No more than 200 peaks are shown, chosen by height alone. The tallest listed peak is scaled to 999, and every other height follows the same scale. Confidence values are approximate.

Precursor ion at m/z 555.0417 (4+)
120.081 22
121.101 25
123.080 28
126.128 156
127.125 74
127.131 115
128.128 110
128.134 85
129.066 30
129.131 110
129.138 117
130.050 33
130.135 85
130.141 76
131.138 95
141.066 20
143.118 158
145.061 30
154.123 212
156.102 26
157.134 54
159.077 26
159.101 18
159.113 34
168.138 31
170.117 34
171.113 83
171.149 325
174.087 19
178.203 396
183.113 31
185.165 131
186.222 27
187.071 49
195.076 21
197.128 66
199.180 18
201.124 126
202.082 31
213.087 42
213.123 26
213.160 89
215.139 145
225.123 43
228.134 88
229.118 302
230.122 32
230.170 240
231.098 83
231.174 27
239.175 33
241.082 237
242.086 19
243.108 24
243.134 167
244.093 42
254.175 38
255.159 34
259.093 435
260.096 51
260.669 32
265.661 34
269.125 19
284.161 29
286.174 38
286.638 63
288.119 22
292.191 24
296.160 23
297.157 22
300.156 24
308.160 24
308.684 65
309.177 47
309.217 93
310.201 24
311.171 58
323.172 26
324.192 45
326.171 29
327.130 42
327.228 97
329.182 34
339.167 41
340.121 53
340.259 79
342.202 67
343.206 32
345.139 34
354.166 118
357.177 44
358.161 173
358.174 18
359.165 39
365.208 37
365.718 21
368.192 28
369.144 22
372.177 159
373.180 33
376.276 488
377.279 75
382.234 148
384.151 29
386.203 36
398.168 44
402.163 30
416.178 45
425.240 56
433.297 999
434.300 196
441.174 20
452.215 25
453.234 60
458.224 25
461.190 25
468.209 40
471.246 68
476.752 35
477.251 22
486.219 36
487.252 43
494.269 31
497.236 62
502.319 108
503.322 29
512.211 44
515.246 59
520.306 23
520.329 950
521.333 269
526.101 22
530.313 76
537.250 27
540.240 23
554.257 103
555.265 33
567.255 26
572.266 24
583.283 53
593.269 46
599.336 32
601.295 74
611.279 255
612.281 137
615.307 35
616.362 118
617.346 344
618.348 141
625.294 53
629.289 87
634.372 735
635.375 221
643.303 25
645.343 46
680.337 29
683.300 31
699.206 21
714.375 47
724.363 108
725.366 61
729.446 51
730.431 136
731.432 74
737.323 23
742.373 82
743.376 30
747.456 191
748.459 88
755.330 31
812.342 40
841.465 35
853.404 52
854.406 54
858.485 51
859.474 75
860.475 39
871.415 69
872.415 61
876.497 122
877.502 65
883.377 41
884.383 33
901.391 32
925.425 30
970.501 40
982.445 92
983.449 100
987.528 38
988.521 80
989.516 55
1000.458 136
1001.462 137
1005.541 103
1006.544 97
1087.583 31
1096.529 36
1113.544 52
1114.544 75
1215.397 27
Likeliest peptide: VAGTGEGGLEELVEELNSGK[TMT6plex]
How sure: 99%
Mods: a TMT 6/10/11-plex tag on K20; Elemental formula: C91[13C]4H158N23[15N]O36; Share of listed intensity explained: 75%; Backbone bonds with an ion: 18 of 19; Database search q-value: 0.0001; Protein match: Drebrin-like protein (Dbnl, Q62418); Position in protein: 42-61; Precursor neutral mass: 2216.138 Da
Peaks accounted for: 433.297 = y2, 520.329 = y3, 634.372 = y4, 376.276 = y1, 259.093 = int. EE, 617.346 = y4-NH3, 229.118 = int. VE, 521.333 = y3 13C, 611.279 = b8-H2O, 230.170 = tag ion, 241.082 = int. EE-H2O, 635.375 = y4 13C, 434.300 = y2 13C, 747.456 = y5, 358.161 = int. VEE, 243.134 = int. LE, 372.177 = int. LEE, 143.118 = a2, 126.128 = reporter, 215.139 = int. LE-CO, 618.348 = y4-NH3 13C, 612.281 = b8-H2O 13C, 1001.462 = b11 13C, 730.431 = y5-NH3, 1000.458 = b11, 185.165 = int. LV-CO, 201.124 = int. VE-CO, 876.497 = y6, 616.362 = y4-H2O, 354.166 = int. LEE-H2O, 129.138 = reporter, 127.131 = reporter, 128.128 = reporter, 129.131 = reporter, 724.363 = b9-H2O, 502.319 = y3-H2O, 1005.541 = y7, 983.449 = b11-H2O 13C, 1006.544 = y7 13C, 131.138 = reporter, 982.445 = b11-H2O, 213.160 = int. LV, 228.134 = b3, 748.459 = y5 13C, 629.289 = b8, 130.135 = reporter, 128.134 = reporter, 231.098 = int. EE-CO, 171.113 = b2, 742.373 = b9, 988.521 = y7-NH3, 130.141 = reporter, 859.474 = y6-NH3, 377.279 = y1 13C, 601.295 = a8, 127.125 = reporter, 731.432 = y5-NH3 13C, 871.415 = b10, 471.246 = int. EELV, 342.202 = int. ELV, 877.502 = y6 13C, 308.684 = y4-H2O(2+), 497.236 = b6-H2O, 725.366 = b9-H2O 13C, 872.415 = b10 13C, 515.246 = b6, 311.171 = b4-H2O, 989.516 = y7-NH3 13C, 854.406 = b10-H2O 13C, 853.404 = b10-H2O, 1113.544 = b12, 858.485 = y6-H2O, 260.096 = int. EE 13C, 729.446 = y5-H2O, 187.071 = int. GE, 309.177 = y4-NH3(2+), 714.375 = a9, 324.192 = int. ELV-H2O, 357.177 = int. ELN, 225.123 = int. LE-H2O, 487.252 = a6, 244.093 = int. GEG, 339.167 = int. ELN-H2O, 359.165 = int. VEE 13C, 860.475 = y6-NH3 13C, 987.528 = y7-H2O, 486.219 = int. EELN, 386.203 = b5, 329.182 = b4, 345.139 = int. GTGE, 373.180 = int. LEE 13C, 343.206 = int. ELV 13C, 230.122 = int. VE 13C, 260.669 = y3(2+), 202.082 = int. NS, 1087.583 = y8-NH3, 494.269 = y7-H2O(2+), 129.066 = int. AG, 145.061 = int. SG, 743.376 = b9 13C, 503.322 = y3-H2O 13C, 368.192 = b5-H2O, 231.174 = tag ion 13C, 159.077 = int. GT, 300.156 = int. GLE, 572.266 = b7, 288.119 = int. TGE, 365.718 = y5-NH3(2+), 141.066 = int. GT-H2O, 174.087 = int. NS-CO, 242.086 = int. EE-H2O 13C

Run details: The specimen is from Mus musculus. The sample: run type: fraction series; material: liver; genotype: Hlcs floxed; time: 24 h fasted; tmt mix: eGFP-injected control and iCre-injected Hlcs liver knockout; fraction: 19. Digestion enzyme: trypsin. The fragmentation method was HCD, and the measurements were made on Orbitrap Fusion Lumos.